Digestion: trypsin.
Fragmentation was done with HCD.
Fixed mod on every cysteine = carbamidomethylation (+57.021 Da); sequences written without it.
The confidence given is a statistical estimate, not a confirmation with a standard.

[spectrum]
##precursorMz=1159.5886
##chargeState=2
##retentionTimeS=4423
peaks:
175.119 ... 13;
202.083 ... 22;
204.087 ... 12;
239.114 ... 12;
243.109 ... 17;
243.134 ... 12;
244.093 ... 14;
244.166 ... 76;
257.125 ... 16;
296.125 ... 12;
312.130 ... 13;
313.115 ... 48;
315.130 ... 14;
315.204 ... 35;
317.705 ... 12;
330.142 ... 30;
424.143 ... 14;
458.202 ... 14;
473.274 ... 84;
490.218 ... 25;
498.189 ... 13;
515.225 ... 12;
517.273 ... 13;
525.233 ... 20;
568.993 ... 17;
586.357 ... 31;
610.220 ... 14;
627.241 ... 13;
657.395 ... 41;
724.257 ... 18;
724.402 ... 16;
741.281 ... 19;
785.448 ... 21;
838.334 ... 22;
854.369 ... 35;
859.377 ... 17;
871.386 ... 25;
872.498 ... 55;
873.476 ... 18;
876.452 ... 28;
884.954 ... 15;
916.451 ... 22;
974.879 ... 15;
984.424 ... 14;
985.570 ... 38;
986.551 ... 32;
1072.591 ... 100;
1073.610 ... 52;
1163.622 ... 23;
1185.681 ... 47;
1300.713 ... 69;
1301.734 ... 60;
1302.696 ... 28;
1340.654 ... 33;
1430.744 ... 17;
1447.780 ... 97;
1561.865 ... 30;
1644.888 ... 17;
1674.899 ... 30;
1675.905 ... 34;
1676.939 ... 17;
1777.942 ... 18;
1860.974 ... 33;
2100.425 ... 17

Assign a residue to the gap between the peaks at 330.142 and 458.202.
Measured gap 128.060 versus residue mass 128.059: a match to glutamine (Q).

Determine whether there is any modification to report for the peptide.
No modifications to list.

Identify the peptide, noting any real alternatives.
SNQQGENLFDLSLSQALGTAPK
Certainty: secure, 99%
Other possibilities: none in contention

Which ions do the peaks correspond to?
202.083 is b2, 243.109 is internal NQ, 244.093 is internal EN, 244.166 is y2, 257.125 is internal QQ, 312.130 is b3-H2O, 313.115 is b3-NH3, 315.130 is internal QGE, 315.204 is y3, 330.142 is b3, 458.202 is b4, 473.274 is y5, 498.189 is b5-NH3, 515.225 is b5, 586.357 is y6, 627.241 is b6-NH3, 657.395 is y7, 724.402 is y14(2+), 741.281 is b7-NH3, 785.448 is y8, 854.369 is b8-NH3, 871.386 is b8, 872.498 is y9, 985.570 is y10, 1072.591 is y11, 1185.681 is y12, 1300.713 is y13, 1430.744 is y14-NH3, 1447.780 is y14, 1674.899 is y16, 1675.905 is y16 13C, 1860.974 is y18

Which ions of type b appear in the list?
b2, b3, b4, b5 and b8.

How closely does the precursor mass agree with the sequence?
Referenced to the computed m/z of 1159.5848, the error is +3.3 ppm.

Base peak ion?
The ion observed at m/z 1072.591 is y11. It represents the last 11 residues (SLSQALGTAPK), charge 1+.

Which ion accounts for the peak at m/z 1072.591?
The signal at m/z 1072.591 is annotated y11: the last 11 residues (SLSQALGTAPK), charge 1+.